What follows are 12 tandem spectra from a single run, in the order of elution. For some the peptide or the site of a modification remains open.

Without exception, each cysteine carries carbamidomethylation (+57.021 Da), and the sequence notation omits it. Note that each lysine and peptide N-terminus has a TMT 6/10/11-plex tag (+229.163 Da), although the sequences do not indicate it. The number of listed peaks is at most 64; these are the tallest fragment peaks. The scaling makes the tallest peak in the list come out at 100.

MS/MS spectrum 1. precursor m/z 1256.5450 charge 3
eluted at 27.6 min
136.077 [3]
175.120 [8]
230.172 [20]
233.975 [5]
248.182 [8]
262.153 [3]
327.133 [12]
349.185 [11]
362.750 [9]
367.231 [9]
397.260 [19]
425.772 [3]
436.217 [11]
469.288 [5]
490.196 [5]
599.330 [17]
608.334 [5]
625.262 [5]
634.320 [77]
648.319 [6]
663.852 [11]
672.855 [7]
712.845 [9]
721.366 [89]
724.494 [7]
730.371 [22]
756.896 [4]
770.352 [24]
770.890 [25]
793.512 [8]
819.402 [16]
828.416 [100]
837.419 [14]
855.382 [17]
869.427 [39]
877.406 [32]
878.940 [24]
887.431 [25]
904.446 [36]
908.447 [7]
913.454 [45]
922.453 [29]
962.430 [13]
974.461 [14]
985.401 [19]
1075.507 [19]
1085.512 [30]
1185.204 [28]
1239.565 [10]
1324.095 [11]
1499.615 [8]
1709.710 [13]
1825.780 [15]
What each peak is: 175.120 y1, 262.153 y2, 349.185 y3, 436.217 y4, 634.320 y6, 985.401 y9, 1499.615 y13, 367.231 b1, 724.494 b2, 362.750 b2++, 648.319 b7++, 712.845 b8++, 770.352 b9++, 877.406 b11++, 1709.710 b27++, 887.431 y9-H3PO4, 974.461 y10-H3PO4, 1075.507 y11-H3PO4, 793.512 b3-H3PO4, 397.260 b3-H3PO4++, 425.772 b4-H3PO4++, 469.288 b5-H3PO4++, 599.330 b7-H3PO4++, 663.852 b8-H3PO4++, 721.366 b9-H3PO4++, 770.890 b10-H3PO4++, 828.416 b11-H3PO4++, 878.940 b12-H3PO4++, 922.453 b13-H3PO4++, 962.430 b13-H2O++, 1085.512 b17-H3PO4++, 327.133 int. PGGD, 490.196 int. PGGDY, 136.077 Y immonium, 230.172 intact tag
Assignment: HKS[Phospho]GSMEEDVDTSPGGDYYTSPSS[Phospho]PTSSSR at M+1
Confidence in the match: likely

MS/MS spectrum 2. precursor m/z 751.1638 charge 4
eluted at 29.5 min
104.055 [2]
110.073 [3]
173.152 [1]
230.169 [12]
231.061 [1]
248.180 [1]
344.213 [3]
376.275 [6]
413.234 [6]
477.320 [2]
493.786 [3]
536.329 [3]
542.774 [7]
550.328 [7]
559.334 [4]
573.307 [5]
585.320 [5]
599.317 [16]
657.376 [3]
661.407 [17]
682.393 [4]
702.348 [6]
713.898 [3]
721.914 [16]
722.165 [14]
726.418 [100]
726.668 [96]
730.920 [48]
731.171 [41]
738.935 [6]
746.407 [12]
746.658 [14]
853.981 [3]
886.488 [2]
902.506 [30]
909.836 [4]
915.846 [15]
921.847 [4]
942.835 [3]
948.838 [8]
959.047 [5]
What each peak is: 376.275 y1, 477.320 y2, 661.407 y4, 682.393 y8++, 738.935 y9++, 853.981 y11++, 902.506 y12++, 959.047 y13++, 344.213 b1, 542.774 b5++, 599.317 b6++, 413.234 b2-H3PO4, 493.786 b5-H3PO4++, 550.328 b6-H3PO4++, 713.898 b9-H3PO4++, 726.418 precursor-H3PO4++++, 746.407 precursor-H2O++++, 746.658 precursor-NH3++++, 230.169 intact tag, 726.668 precursor-H3PO4++++ M+1
Assignment: NS[Phospho]SEKLPTELSKEEPSTK at M+1
Confidence in the match: likely
Lower-ranked matches: NSS[Phospho]EKLPTELSKEEPSTK at M+1, unlikely
These differ only in where the modification sits.
Protein: Coilin (COIL, P38432)

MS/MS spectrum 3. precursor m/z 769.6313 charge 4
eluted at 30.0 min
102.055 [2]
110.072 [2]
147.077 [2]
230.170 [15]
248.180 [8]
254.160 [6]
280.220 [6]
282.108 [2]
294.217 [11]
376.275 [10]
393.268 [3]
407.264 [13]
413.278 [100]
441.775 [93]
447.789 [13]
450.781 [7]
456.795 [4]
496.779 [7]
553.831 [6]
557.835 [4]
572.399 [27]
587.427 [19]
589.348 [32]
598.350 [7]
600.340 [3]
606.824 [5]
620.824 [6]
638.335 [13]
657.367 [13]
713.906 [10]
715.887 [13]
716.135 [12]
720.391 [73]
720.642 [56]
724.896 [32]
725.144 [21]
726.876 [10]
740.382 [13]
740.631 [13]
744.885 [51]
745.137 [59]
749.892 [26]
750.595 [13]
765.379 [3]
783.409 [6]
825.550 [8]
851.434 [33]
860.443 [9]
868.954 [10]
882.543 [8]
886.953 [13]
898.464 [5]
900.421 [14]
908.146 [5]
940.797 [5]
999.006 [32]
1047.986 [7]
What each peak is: 376.275 y1, 572.399 y3, 825.550 y5, 413.278 y5++, 496.779 y6++, 638.335 y9++, 1047.986 y16++, 587.427 b1, 294.217 b1++, 407.264 b3++, 620.824 b6++, 900.421 b11++, 447.789 y6-H3PO4++, 553.831 y8-H3PO4++, 589.348 y9-H3PO4++, 726.876 y11-H3PO4++, 868.954 y14-H3PO4++, 999.006 y16-H3PO4++, 882.543 b4-H3PO4, 441.775 b4-H3PO4++, 600.340 b7-H3PO4++, 657.367 b8-H3PO4++, 713.906 b9-H3PO4++, 851.434 b11-H3PO4++, 886.953 b12-H3PO4++, 744.885 precursor-H3PO4++++, 254.160 int. PR, 102.055 E immonium, 230.170 intact tag, 745.137 precursor-H3PO4++++ M+1
Assignment: KPES[Phospho]PYGNLCDAPDS[Phospho]PRPVK at M+1
Confidence in the match: confident
Monoisotopic mass: 3073.4954 Da; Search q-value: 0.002; Protein: A-kinase anchor protein 11 (AKAP11, Q9UKA4)

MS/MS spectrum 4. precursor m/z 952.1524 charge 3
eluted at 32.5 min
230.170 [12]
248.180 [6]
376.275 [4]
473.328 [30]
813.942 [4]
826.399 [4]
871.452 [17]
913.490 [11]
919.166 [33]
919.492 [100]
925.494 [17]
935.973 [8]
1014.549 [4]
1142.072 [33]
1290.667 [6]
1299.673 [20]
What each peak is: 376.275 y1, 473.328 y2, 826.399 b7, 813.942 b12++, 871.452 b13++, 935.973 b14++, 1142.072 b18-H3PO4++, 919.166 precursor-H3PO4+++, 230.170 intact tag
Assignment: GGSGSHNWGTVKDELTES[Phospho]PK at M+1
Confidence in the match: likely
Lower-ranked matches: GGSGSHNWGTVKDELT[Phospho]ESPK at M+1, unlikely
These differ only in where the modification sits.
Protein: SERPINE1 mRNA-binding protein 1 (SERBP1, Q8NC51)

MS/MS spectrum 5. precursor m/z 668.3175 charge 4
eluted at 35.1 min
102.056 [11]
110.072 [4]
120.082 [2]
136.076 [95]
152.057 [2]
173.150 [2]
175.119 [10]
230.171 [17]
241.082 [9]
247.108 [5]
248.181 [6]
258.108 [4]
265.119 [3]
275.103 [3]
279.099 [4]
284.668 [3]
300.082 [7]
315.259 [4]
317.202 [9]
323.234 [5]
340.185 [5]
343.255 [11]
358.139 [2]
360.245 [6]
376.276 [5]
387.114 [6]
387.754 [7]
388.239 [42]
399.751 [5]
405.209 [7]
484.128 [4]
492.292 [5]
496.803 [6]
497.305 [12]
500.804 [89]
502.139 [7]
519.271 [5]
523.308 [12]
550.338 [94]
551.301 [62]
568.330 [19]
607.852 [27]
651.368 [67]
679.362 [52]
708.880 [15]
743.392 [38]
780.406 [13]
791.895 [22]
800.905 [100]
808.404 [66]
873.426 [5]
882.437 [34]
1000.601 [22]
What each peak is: 175.119 y1, 323.234 y3++, 387.754 y4++, 1000.601 y6, 500.804 y6++, 550.338 y7++, 607.852 y8++, 651.368 y9++, 708.880 y10++, 317.202 b1, 388.239 b2, 551.301 b3, 679.362 b4, 808.404 b5, 492.292 y6-NH3++, 743.392 y11-H3PO4++, 800.905 y12-H3PO4++, 882.437 y13-H3PO4++, 360.245 a2, 523.308 a3, 780.406 a5, 258.108 int. QE, 279.099 int. YD, 102.056 E immonium, 136.076 Y immonium, 230.171 intact tag
Assignment: SAYQEYDS[Phospho]DSDVPEELKR at M+1
Confidence in the match: confident
Monoisotopic mass: 2668.2311 Da; Protein: Syndetin (VPS50, Q96JG6)

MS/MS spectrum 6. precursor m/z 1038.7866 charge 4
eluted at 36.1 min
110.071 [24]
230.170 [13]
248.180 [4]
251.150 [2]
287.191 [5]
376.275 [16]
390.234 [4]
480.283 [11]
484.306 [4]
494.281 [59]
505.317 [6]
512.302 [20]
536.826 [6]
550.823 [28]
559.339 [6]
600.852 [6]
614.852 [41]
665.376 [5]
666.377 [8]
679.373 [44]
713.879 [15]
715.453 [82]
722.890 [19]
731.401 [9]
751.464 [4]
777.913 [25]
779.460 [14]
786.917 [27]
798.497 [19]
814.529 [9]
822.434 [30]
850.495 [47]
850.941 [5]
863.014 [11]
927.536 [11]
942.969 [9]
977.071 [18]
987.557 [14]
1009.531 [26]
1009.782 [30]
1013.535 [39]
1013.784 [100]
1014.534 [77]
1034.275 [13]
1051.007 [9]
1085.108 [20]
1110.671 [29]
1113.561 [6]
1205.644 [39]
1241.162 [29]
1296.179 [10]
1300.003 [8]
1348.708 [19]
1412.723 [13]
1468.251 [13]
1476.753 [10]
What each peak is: 376.275 y1, 505.317 y2, 715.453 y4, 1110.671 y8, 798.497 y11++, 863.014 y12++, 927.536 y13++, 977.071 y14++, 1085.108 y16++, 287.191 b1, 512.302 b4, 666.377 b6, 779.460 b7, 850.495 b8, 987.557 b9, 494.281 b9++, 550.823 b10++, 614.852 b11++, 679.373 b12++, 722.890 b13++, 786.917 b14++, 822.434 b15++, 850.941 b16++, 1205.644 y19-H3PO4++, 1241.162 y20-H3PO4++, 1348.708 y22-H3PO4++, 713.879 b13-H2O++, 777.913 b14-H2O++, 942.969 b18-H3PO4++, 1051.007 b20-H3PO4++, 484.306 a4, 751.464 a7, 1034.275 precursor-NH3++++, 251.150 int. HL, 110.071 H immonium, 230.170 intact tag
Assignment: GPGAPGLAHLQESQAGS[Phospho]DTDVEEGKAPQAVPLEK at M+1
Confidence in the match: confident
Monoisotopic mass: 4150.1192 Da; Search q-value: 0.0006; Protein: Mediator of DNA damage checkpoint protein 1 (MDC1, Q14676)

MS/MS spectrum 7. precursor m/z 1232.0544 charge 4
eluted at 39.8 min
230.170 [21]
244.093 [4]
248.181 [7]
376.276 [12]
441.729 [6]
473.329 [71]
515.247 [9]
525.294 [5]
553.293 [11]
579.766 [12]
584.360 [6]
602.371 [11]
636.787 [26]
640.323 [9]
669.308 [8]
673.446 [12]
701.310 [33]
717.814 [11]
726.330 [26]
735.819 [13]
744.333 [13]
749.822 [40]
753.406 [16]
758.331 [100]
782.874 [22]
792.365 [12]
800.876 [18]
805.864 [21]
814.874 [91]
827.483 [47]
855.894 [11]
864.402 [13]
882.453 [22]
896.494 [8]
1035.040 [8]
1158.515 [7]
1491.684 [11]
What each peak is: 376.276 y1, 473.329 y2, 602.371 y3, 827.483 y5, 1035.040 y13++, 553.293 b3, 640.323 b4, 753.406 b5, 882.453 b6, 441.729 b6++, 515.247 b7++, 1158.515 b8, 579.766 b8++, 636.787 b9++, 701.310 b10++, 758.331 b11++, 814.874 b12++, 864.402 b13++, 584.360 y3-H2O, 896.494 y6-H3PO4, 749.822 b11-NH3++, 805.864 b12-H2O++, 855.894 b13-NH3++, 525.294 a3, 244.093 int. EN, 230.170 intact tag
Assignment: EGHSLEM[Oxidation]ENENLVENGADS[Phospho]DEDDNSFLKQQS[Phospho]PQEPK at M+2
Confidence in the match: possible
Lower-ranked matches: EGHSLEM[Oxidation]ENENLVENGADSDEDDNS[Phospho]FLKQQS[Phospho]PQEPK at M+2, unlikely
These differ only in where the modification sits.
Protein: LIM domain and actin-binding protein 1 (LIMA1, Q9UHB6)

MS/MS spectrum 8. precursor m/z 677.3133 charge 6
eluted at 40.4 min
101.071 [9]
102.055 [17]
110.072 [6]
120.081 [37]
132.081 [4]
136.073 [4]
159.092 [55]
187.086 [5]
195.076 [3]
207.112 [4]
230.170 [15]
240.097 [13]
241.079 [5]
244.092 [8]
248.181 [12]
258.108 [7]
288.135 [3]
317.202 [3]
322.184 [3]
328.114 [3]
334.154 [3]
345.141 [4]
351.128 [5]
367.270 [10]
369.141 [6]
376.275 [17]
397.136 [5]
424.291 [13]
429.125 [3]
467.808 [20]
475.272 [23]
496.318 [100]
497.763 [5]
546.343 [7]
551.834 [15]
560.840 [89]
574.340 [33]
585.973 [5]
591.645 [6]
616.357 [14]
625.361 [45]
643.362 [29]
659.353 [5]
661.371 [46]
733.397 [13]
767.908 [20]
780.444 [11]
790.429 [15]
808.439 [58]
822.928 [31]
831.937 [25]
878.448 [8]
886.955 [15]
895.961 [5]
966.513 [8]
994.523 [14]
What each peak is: 376.275 y1, 367.270 y2++, 424.291 y3++, 467.808 y4++, 496.318 y5++, 560.840 y6++, 625.361 y7++, 733.397 y9++, 317.202 b1, 475.272 b3, 574.340 b4, 661.371 b5, 808.439 b6, 994.523 b7, 551.834 y6-H2O++, 616.357 y7-H2O++, 767.908 y10-H3PO4++, 831.937 y11-H3PO4++, 895.961 y12-H3PO4++, 643.362 b5-H2O, 790.429 b6-H2O, 546.343 a4, 780.444 a6, 240.097 int. EQ-H2O, 244.092 int. QD, 258.108 int. EQ, 288.135 int. WT, 334.154 int. FW, 345.141 int. TQD, 101.071 Q immonium, 102.055 E immonium, 120.081 F immonium, 159.092 W immonium, 230.170 intact tag
Assignment: STGVSFWTQDSDENEQEQQS[Phospho]DTEEGSNKK at M+1
Confidence in the match: probable
Monoisotopic mass: 4056.8318 Da; Protein: Protein phosphatase 1 regulatory subunit 12A (PPP1R12A, O14974)

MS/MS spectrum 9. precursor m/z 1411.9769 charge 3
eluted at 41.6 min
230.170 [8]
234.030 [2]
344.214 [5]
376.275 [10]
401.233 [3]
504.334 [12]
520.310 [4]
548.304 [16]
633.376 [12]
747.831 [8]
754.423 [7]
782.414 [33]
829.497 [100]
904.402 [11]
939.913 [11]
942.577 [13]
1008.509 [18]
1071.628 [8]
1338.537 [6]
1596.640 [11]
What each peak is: 376.275 y1, 504.334 y2, 633.376 y3, 829.497 y5, 942.577 y6, 1071.628 y7, 344.214 b1, 401.233 b2, 548.304 b3, 782.414 b5, 1008.509 b7, 747.831 b11++, 904.402 b14++, 939.913 b15++, 520.310 a3, 754.423 a5, 230.170 intact tag
Assignment: NGFPHPEPDCNPSEAASEESNS[Phospho]EIEQEIPVEQK at M+1
Confidence in the match: unlikely
Lower-ranked matches: NGFPHPEPDCNPSEAASEES[Phospho]NSEIEQEIPVEQK at M+1, unlikely; NGFPHPEPDCNPSEAAS[Phospho]EESNSEIEQEIPVEQK at M+1, unlikely
These differ only in where the modification sits.
Protein: Nucleolar RNA helicase 2 (DDX21, Q9NR30)

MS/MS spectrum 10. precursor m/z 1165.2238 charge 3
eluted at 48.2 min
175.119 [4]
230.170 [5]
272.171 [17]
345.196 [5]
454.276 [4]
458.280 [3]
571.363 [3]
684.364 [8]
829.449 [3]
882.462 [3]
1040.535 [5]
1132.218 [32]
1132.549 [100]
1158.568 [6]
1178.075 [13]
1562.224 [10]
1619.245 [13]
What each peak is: 175.119 y1, 272.171 y2, 345.196 b1, 458.280 b2, 571.363 b3, 829.449 b5, 1158.568 b8, 1178.075 b16++, 454.276 y4-H3PO4, 684.364 y6-H3PO4, 1040.535 y9-H3PO4, 882.462 y13-H3PO4++, 1132.218 precursor-H3PO4+++, 230.170 intact tag, 1132.549 precursor-H3PO4+++ M+1
Assignment: DLLEEEEAWEASHKNDLQDTEIS[Phospho]PR at M+1
Confidence in the match: probable
Monoisotopic mass: 3491.6499 Da; Protein: E3 ubiquitin-protein ligase RAD18 (RAD18, Q9NS91)

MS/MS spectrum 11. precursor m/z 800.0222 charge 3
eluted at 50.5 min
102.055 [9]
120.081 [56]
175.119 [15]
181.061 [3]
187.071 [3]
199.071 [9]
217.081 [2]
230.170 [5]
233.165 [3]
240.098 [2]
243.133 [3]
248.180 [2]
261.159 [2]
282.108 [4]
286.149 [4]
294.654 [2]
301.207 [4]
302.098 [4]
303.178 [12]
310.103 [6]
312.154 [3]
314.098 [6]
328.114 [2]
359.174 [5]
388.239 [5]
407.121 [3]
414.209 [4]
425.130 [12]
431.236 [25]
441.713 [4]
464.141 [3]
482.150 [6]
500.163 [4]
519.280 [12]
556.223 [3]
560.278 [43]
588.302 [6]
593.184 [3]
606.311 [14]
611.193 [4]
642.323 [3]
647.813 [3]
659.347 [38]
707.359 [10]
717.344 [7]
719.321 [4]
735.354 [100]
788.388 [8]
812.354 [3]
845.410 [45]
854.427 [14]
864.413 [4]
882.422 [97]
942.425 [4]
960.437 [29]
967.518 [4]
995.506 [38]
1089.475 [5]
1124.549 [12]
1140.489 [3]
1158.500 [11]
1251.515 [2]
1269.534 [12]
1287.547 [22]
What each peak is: 175.119 y1, 303.178 y2, 431.236 y3, 560.278 y4, 659.347 y5, 788.388 y6, 845.410 y7, 960.437 y8, 1089.475 y9, 301.207 b1, 388.239 b2, 286.149 y2-NH3, 414.209 y3-NH3, 642.323 y5-NH3, 942.425 y8-H2O, 1158.500 y10-H3PO4, 1287.547 y11-H3PO4, 187.071 int. GE, 199.071 int. SE-H2O, 217.081 int. SE, 233.165 int. FL-CO, 243.133 int. LE, 261.159 int. FL, 302.098 int. EDG, 102.055 E immonium, 120.081 F immonium, 230.170 intact tag
Assignment: ASM[Oxidation]SEFLES[Phospho]EDGEVEQQR at M+2
Confidence in the match: likely
Lower-ranked matches: ASM[Oxidation]S[Phospho]EFLESEDGEVEQQR at M+2, unlikely
These differ only in where the modification sits.
Protein: Polycomb protein SUZ12 (SUZ12, Q15022)

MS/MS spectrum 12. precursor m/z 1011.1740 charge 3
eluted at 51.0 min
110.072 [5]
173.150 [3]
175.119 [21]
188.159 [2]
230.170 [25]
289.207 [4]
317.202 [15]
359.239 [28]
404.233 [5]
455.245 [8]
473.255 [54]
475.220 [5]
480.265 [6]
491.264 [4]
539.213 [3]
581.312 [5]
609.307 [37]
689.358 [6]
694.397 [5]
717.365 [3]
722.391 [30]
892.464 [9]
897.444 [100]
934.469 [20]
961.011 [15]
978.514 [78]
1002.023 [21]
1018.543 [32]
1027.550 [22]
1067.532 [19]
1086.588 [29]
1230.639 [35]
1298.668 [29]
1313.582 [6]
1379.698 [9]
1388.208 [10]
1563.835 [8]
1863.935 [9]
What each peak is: 175.119 y1, 359.239 y3, 897.444 y7, 1313.582 y10, 892.464 y12++, 1230.639 y18++, 317.202 b1, 404.233 b2, 1067.532 b14++, 473.255 b3-H3PO4, 1018.543 b14-H3PO4++, 1379.698 b20-H3PO4++, 289.207 a1, 539.213 int. DPYY, 110.072 H immonium, 230.170 intact tag
Assignment: SSS[Phospho]PELVTHLKWDDPYYDIAR at M+1
Confidence in the match: possible
Lower-ranked matches: SSSPELVT[Phospho]HLKWDDPYYDIAR at M+1, unlikely
These differ only in where the modification sits.
Protein: Rho GTPase-activating protein 1 (ARHGAP1, Q07960)

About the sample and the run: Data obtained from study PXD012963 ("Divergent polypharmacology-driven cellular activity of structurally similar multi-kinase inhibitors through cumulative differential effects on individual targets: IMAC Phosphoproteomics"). The sample was taken from Homo sapiens. Conditions of this sample: strain: NCI-H1155; material: cells; health: lung cancer cell line; dose: 1 µM; time: 3 h; extract: IMAC phosphopeptide enrichment; tmt channels: DMSO vehicle, foretinib, cabozantinib (duplicates each). The protease here was trypsin. For these measurements the instrument was Q Exactive.